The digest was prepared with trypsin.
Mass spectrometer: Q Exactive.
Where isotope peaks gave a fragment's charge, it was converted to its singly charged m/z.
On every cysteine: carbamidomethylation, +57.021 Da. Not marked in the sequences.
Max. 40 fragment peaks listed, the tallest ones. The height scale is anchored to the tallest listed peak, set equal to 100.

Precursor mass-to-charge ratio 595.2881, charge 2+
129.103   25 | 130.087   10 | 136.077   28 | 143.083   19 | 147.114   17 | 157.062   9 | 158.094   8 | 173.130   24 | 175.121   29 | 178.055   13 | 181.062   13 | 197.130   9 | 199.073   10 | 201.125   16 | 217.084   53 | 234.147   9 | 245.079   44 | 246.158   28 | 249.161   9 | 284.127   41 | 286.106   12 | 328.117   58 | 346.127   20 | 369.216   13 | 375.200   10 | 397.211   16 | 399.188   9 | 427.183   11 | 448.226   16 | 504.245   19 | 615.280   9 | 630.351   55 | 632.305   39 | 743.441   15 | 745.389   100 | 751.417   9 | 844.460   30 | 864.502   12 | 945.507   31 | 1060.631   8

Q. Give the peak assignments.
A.
y1 +R: 175.121
y2 +A: 246.158
y3 +E: 375.200
y4 +E: 504.245
y5 +Q: 632.305
y6 +L: 745.389
y7 +V: 844.460
y8 +T: 945.507
b2 +DE: 245.079
b3 +T: 346.127
y1-NH3: 158.094
y5-NH3: 615.280
b3-H2O: 328.117
b4-H2O: 427.183
a2: 217.084
int TV-CO: 173.130
int TV: 201.125

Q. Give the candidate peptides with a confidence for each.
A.
1. DETVLQEEAR 99%

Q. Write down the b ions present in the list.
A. b2 and b3.

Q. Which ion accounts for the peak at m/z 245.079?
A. m/z 245.079 is due to b2, that is, the first 2 residues (DE), charge 1+.

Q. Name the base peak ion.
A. The signal at m/z 745.389 is annotated y6: the last 6 residues (LQEEAR), charge 1+.